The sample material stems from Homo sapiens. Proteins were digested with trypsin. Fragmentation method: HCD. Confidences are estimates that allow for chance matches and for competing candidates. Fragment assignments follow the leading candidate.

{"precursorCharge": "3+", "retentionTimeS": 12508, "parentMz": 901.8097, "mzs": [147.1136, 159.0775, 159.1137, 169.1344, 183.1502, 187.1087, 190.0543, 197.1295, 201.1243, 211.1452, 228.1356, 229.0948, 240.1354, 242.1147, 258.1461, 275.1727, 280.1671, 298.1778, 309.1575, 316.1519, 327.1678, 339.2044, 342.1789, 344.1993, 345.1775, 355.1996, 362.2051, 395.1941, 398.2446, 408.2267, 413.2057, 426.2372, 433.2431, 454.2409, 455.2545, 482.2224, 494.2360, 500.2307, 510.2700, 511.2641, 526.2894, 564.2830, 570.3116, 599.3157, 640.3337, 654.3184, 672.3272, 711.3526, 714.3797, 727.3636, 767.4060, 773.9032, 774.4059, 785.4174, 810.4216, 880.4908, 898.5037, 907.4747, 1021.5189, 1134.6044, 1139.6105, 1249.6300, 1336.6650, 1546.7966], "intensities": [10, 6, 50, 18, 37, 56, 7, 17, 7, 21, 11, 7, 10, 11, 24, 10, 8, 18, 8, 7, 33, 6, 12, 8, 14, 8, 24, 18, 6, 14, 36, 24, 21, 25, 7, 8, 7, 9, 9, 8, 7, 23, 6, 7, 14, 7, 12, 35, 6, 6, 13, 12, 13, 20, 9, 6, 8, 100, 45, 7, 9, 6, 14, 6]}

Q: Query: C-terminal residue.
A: Lysine [K].

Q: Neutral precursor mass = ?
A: The expression (m/z − 1.00728) × 3 evaluates to 2702.407 Da.

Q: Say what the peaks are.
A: 907.4747 y9; 187.1087 b2; 159.1137 a2; 1021.5189 y10; 183.1502 int. PI-CO; 413.2057 int. PISD; 711.3526 y7; 327.1678 b4-H2O; 454.2409 y9 2+; 362.2051 y4; 258.1461 b3; 426.2372 b5-H2O; 564.2830 y6; 433.2431 y5; 211.1452 int. PI; 785.4174 b9; 169.1344 int. PV-CO; 298.1778 int. SPI; 197.1295 int. PV; 1336.6650 y13; 640.3337 int. PISDLN; 345.1775 b4; 767.4060 b9-H2O; 774.4059 y15 2+ M+1; 342.1789 int. GGNI; 773.9032 y15 2+; 228.1356 int. NI; 275.1727 y3; 240.1354 b3-H2O; 147.1136 y1; 810.4216 y8; 1139.6105 b13-H2O; 280.1671 int. SPI-H2O; 898.5037 b10; 344.1993 int. PVF; 511.2641 y10 2+; 1134.6044 y11; 654.3184 b8-H2O; 201.1243 y2-NH3; 526.2894 int. PISDL; 316.1519 int. ISD; 229.0948 int. GGN; 1546.7966 y15; 880.4908 b10-H2O; 159.0775 int. AS; 1249.6300 y12; 398.2446 int. GNII

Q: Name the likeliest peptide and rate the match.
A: {"SVASVGGNIITASPISDLNPVFMASGAK": 0.99}

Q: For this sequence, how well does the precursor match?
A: Calculated m/z 901.8056 implies an error of +4.6 ppm.

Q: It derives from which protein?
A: Xanthine dehydrogenase/oxidase (XDH, P47989), residues 344 to 371.